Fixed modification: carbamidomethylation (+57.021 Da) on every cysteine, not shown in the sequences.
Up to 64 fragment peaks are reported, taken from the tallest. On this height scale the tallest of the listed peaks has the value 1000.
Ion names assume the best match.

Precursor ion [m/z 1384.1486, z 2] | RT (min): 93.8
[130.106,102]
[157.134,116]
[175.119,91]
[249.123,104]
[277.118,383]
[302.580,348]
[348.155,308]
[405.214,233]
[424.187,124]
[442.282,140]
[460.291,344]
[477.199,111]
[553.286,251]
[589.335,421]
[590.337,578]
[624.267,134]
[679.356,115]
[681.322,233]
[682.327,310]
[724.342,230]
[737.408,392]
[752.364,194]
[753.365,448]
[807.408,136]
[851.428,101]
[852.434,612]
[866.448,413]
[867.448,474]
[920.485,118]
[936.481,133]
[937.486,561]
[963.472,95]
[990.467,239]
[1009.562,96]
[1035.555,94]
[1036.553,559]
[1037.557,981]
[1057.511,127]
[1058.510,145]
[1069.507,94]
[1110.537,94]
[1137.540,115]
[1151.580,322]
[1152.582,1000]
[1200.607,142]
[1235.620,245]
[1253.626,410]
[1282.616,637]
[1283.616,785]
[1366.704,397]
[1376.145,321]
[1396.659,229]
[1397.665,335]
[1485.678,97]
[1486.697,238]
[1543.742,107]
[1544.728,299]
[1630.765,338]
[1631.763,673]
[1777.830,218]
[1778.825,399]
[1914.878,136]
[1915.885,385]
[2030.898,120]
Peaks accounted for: 1283.616 is y_10 13C, 1282.616 is y_10, 1778.825 is y_14 13C, 1630.765 is y_13, 1397.665 is y_11 13C, 990.467 is b_8, 1396.659 is y_11, 1777.830 is y_14, 1058.510 is y_8 13C, 807.408 is y_6, 1914.878 is y_15, 1057.511 is y_8, 679.356 is y_5, 1137.540 is b_9, 1543.742 is y_12, 1485.678 is b_12, 175.119 is y_1
Peptide call: FFTQTLDHFSFNPQSYQTFQQR - 90%
Modified residues: none; Calculated monoisotopic mass: 2766.2827 Da; Precursor mass error: -0.0 ppm; Bond coverage: 10 of 21; Taxon: Cajanus cajan; Precursor neutral mass: 2766.283 Da

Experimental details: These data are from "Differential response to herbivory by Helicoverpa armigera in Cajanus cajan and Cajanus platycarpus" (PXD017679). Sample: Cajanus cajan. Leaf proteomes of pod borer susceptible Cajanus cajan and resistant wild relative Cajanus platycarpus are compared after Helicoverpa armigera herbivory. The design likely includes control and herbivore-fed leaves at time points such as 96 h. Recorded for this sample: material: leaf. Digest: trypsin. Analysis was carried out on Q Exactive HF.